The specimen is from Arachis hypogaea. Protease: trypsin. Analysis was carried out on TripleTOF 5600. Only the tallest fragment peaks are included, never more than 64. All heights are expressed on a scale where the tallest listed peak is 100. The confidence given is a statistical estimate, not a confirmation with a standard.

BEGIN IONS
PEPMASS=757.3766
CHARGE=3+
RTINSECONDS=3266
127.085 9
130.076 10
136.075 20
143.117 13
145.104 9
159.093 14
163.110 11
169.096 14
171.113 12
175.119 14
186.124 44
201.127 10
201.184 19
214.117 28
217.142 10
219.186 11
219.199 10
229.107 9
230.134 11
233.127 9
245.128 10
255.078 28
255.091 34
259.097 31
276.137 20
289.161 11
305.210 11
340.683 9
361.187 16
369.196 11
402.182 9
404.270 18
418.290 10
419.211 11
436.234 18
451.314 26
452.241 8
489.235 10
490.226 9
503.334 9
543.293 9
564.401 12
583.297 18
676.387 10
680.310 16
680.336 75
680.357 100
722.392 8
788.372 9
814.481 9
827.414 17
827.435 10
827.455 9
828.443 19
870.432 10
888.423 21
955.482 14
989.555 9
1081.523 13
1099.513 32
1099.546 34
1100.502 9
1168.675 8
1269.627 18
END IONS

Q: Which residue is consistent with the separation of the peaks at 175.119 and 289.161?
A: The gap equals 114.042 and corresponds to asparagine (N), which has a residue mass of 114.043.

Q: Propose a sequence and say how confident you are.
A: NVFQVDQGLGIGSQFPFFNR (prob. 99%)

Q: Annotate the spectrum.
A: {"175.119": "y1", "186.124": "a2", "214.117": "b2", "289.161": "y2", "340.683": "y5(2+)", "361.187": "b3", "419.211": "y3-NH3", "436.234": "y3", "583.297": "y4", "680.357": "y5", "827.414": "y6", "888.423": "b8", "955.482": "y7", "1081.523": "y9-H2O", "1099.546": "y9", "1269.627": "y11"}

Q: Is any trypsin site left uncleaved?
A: None.

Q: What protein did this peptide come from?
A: Uncharacterized protein (Ahy_B08g094224, A0A444Y8H9), residues 1075 to 1094 (shared; other genes: 1).